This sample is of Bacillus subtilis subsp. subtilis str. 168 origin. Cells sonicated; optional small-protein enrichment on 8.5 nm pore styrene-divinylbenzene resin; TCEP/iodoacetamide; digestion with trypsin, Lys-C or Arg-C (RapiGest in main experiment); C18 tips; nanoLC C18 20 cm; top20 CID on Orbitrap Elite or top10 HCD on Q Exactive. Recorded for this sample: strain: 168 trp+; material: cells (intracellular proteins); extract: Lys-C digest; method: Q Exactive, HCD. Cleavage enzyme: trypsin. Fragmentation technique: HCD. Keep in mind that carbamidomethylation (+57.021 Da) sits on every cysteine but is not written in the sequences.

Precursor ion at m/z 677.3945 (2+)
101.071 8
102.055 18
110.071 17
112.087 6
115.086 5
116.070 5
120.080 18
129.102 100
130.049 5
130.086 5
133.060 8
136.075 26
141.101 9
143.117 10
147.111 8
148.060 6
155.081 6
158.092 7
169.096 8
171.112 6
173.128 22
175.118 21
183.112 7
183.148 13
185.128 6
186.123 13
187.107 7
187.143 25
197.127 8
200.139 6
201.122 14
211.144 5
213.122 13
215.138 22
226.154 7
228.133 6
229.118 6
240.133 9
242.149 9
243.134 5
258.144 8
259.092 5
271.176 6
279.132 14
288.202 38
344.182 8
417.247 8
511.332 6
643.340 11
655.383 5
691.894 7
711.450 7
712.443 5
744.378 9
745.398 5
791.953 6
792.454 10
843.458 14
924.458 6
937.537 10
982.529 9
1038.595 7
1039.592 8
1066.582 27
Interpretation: AGLIRVTPEELR
Estimated probability: 99%
Also possible: none close
Source protein: Protein YukE (yukE, C0SP85) | Species: Bacillus subtilis | Measured neutral mass: 1352.774 Da
Interpreted peaks:
* 101.071 = a2
* 102.055 = immonium E
* 112.087 = immonium R-NH3
* 158.092 = y1-NH3
* 175.118 = y1
* 242.149 = b3
* 271.176 = y2-NH3
* 288.202 = y2
* 417.247 = y3
* 511.332 = b5
* 643.340 = y5
* 711.450 = b7
* 744.378 = y6
* 843.458 = y7
* 937.537 = b9
* 982.529 = y8-NH3
* 1038.595 = a10
* 1039.592 = a10 13C
* 1066.582 = b10